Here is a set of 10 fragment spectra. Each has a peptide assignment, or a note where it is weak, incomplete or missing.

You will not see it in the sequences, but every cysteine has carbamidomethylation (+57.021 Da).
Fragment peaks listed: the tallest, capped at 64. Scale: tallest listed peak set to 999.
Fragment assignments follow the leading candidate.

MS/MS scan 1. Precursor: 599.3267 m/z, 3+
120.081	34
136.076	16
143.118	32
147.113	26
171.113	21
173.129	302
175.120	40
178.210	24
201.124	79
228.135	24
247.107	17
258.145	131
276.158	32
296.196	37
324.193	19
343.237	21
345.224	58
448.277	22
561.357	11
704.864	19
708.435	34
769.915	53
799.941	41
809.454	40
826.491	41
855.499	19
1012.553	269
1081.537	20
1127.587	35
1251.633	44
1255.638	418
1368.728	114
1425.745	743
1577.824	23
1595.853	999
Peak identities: {"int. IG-CO": 143.118, "int. IG": 171.113, "a2": 173.129, "y1": 175.120, "b2": 201.124, "int. GLG": 228.135, "b3": 258.145, "y3": 345.224, "y14-NH3(2+)": 704.864, "y15(2+)": 769.915, "y7": 826.491, "y9": 1012.553, "y10": 1127.587, "y12": 1255.638, "y13": 1368.728, "y14": 1425.745, "y16": 1595.853}
Best hit: SIGLGLGAN(deam)GEPLRDVAR
Confidence: 0.98
Chemical formula: C76H130N24O26; Precursor mass error: -0.3 ppm; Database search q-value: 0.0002; Taxon: Trichoplusia ni; Order not fixed by the main ion series: S1-I2, G7-A8, G10-E11, P12-D15, V16-A17

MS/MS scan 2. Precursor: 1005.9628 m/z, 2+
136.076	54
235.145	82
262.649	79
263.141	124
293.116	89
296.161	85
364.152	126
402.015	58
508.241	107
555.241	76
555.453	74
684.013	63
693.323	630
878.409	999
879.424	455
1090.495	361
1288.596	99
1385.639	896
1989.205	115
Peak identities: {"immonium Y": 136.076, "a2": 235.145, "b2": 263.141, "int. PPT": 296.161, "int. YEA": 364.152, "int. PPTPN(deam)": 508.241, "b4": 555.241, "y13(2+)": 693.323, "y8": 878.409, "y10": 1090.495, "y12": 1288.596, "y13": 1385.639}
Best hit: YVYEAPPTPN(deam)GPNYQSGR
Confidence: 0.90
Chemical formula: C90H127N23O30; Precursor mass error: -0.4 ppm; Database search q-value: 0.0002; Taxon: Trichoplusia ni; Order not fixed by the main ion series: Y1-V2, Y3-E4, P7-T8, P9-N10, G11-R18

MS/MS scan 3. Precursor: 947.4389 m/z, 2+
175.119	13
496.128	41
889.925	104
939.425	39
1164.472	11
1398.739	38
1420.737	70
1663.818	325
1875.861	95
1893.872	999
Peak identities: {"y1": 175.119, "b5": 496.128, "y16(2+)": 889.925, "b11": 1164.472, "y12": 1398.739, "y15": 1663.818, "parent": 1893.872}
Best hit: DDGADIQENLAHITGFR, carrying a sodium ion in place of a proton (+21.982 Da) at an undetermined site
Confidence: 0.40

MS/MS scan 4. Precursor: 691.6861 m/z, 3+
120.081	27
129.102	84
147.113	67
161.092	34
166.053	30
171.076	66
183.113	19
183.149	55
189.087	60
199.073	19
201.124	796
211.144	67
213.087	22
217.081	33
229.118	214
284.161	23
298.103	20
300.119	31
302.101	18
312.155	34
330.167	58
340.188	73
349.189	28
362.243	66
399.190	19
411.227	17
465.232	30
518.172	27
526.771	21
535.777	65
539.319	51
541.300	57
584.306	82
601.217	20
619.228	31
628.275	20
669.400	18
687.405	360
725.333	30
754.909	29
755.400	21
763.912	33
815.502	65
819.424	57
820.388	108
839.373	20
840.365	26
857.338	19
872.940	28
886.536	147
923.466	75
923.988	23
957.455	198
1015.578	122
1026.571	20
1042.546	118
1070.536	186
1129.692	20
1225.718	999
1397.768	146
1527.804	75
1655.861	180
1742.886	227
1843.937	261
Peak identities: {"y1-H2O": 129.102, "y1": 147.113, "int. TS-CO": 161.092, "int. TS-H2O": 171.076, "int. PL-CO": 183.149, "int. TS": 189.087, "int. SE-H2O": 199.073, "a2": 201.124, "int. PL": 211.144, "int. DP": 213.087, "int. SE": 217.081, "b2": 229.118, "int. EGD": 302.101, "b3-H2O": 312.155, "b3": 330.167, "int. PLE": 340.188, "y3": 362.243, "b4-H2O": 399.190, "int. PLEA": 411.227, "int. PLEAK": 539.319, "int. PLDSK": 541.300, "y6-H2O": 669.400, "y6": 687.405, "y14-H2O(2+)": 754.909, "y14-NH3(2+)": 755.400, "y14(2+)": 763.912, "y7": 815.502, "y15-H2O(2+)": 819.424, "y8": 886.536, "y9": 1015.578, "y11": 1225.718, "y13": 1397.768, "y15": 1655.861, "y16": 1742.886, "y17": 1843.937}
Best hit: DITSEEGDPLEAKPLDSKK selected as M+1
Confidence: 0.99
Chemical formula: C88H146N22O35; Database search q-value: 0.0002; Taxon: Trichoplusia ni; Order not fixed by the main ion series: D1-I2, G7-D8, P9-L10, P14-D16, S17-K18

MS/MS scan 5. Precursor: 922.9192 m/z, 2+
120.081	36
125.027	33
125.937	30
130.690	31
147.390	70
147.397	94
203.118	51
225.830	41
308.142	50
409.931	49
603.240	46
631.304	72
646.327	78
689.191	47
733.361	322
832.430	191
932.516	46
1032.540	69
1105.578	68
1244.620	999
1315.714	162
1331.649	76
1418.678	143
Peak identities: {"immonium F": 120.081, "y8": 646.327, "y9": 733.361, "y10": 832.430, "y12": 1032.540, "y14": 1244.620, "y15": 1331.649, "y16": 1418.678}
Best hit: FMM(ox)SSPDTVVSGGGGGVSR selected as M+1
Confidence: 0.65
Could also be: FM(ox)MSSPDTVVSGGGGGVSR selected as M+1 - 0.25
Taxon: Trichoplusia ni

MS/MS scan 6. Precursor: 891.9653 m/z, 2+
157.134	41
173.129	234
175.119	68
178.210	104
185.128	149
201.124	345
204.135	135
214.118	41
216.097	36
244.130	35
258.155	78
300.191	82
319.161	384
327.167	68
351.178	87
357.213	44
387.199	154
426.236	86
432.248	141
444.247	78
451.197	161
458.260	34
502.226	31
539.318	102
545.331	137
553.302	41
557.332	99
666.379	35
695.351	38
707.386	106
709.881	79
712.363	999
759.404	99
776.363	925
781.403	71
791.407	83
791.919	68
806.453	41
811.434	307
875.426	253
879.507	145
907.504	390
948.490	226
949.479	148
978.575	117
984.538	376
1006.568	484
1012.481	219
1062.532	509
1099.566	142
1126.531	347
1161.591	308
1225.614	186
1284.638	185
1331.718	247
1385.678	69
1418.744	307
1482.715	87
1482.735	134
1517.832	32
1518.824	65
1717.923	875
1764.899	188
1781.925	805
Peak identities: {"a2": 173.129, "y1": 175.119, "b2": 201.124, "int. VSG": 244.130, "y2-CH4SO": 258.155, "b3": 300.191, "int. VNH": 351.178, "int. VSGL": 357.213, "y3-CH4SO": 387.199, "b5-H2O": 426.236, "b5": 444.247, "y3": 451.197, "y4-CH4SO": 502.226, "b6-H2O": 539.318, "b6": 557.332, "b13(2+)": 666.379, "y6-CH4SO": 712.363, "y14-CH4SO(2+)": 759.404, "y6": 776.363, "y14(2+)": 791.407, "y7-CH4SO": 811.434, "y7": 875.426, "a9": 879.507, "b9": 907.504, "y8-CH4SO": 948.490, "a10": 978.575, "b10": 1006.568, "y8": 1012.481, "y9-CH4SO": 1062.532, "y9": 1126.531, "y10": 1225.614, "b13": 1331.718, "y13-CH4SO": 1418.744, "y13": 1482.735, "parent": 1781.925}
Best hit: TVVSGLVNHVPIDEM(ox)R selected as M+1
Confidence: 0.98
Chemical formula: C76H128N22O25S; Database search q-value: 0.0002; Order not fixed by the main ion series: T1-V2, S4-G5, P11-D13, E14-M15

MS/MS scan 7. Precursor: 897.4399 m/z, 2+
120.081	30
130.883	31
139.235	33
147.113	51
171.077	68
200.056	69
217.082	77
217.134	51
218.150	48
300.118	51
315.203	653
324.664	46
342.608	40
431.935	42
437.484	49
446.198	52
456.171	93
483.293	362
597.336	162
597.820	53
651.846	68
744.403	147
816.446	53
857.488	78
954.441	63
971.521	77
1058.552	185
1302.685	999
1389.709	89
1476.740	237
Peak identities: {"immonium F": 120.081, "y1": 147.113, "b2-NH3": 200.056, "b2": 217.082, "y2": 218.150, "b3-H2O": 300.118, "y3": 315.203, "y5": 483.293, "y6": 597.336, "y12(2+)": 651.846, "y7": 744.403, "y8": 857.488, "y12": 1302.685, "y13": 1389.709, "y14": 1476.740}
Best hit: TN(deam)TSSPFSNLFNPAPAK
Confidence: 0.90
Chemical formula: C80H120N20O27; Precursor mass error: +1.2 ppm; Taxon: Trichoplusia ni; Order not fixed by the main ion series: T1-N2, P6-N9, P13-A14

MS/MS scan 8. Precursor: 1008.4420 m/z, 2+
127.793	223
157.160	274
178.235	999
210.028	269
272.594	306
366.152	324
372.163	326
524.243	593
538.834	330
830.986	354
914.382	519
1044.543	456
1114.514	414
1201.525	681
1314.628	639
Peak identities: {"y4": 524.243, "y8": 914.382, "y10": 1114.514, "y11": 1201.525, "y12": 1314.628}
Best hit: SQN(deam)GDQALSSLSSTDGEYR
Confidence: 0.75
Could also be: SQ(deam)NGDQALSSLSSTDGEYR - 0.10; SQNGDQ(deam)ALSSLSSTDGEYR - 0.05
Taxon: Trichoplusia ni

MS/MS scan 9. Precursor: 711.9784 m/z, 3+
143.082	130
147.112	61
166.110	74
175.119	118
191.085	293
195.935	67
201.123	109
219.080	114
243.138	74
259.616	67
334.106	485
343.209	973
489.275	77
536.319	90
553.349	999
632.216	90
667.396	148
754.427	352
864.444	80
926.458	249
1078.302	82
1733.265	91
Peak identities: {"y1": 175.119, "a2": 191.085, "b2": 219.080, "b3": 334.106, "y3": 343.209, "y5-NH3": 536.319, "y5": 553.349, "y6": 667.396, "y7": 754.427, "y9": 926.458}
Best hit: SMDLESDSNNNGDSNPLPAR selected as M+1
Confidence: 0.90
Chemical formula: C83H133N27O37S; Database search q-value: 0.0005; Taxon: Trichoplusia ni; Order not fixed by the main ion series: S1-M2, L4-N11, G12-D13, P16-L17, P18-A19

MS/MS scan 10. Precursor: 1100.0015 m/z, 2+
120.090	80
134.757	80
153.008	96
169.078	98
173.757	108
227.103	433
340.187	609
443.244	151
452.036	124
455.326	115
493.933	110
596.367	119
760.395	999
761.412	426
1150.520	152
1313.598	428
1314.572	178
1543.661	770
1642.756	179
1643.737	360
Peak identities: {"int. EP": 227.103, "int. PEL": 340.187, "y6": 760.395, "y9": 1150.520, "y10": 1313.598, "y12": 1543.661, "y13": 1642.756}
Best hit: SEPELVTEYCTEPPVEYR selected as M+1
Confidence: 0.90
Chemical formula: C96H144N22O35S; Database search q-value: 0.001; Taxon: Trichoplusia ni; Order not fixed by the main ion series: S1-L5, T7-E8, C10-E12, P13-R18

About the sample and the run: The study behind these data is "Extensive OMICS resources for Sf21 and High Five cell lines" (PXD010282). The study covers Spodoptera frugiperda and Trichoplusia ni. Digest: trypsin. Charge deconvolution was applied to those fragments whose charge was readable.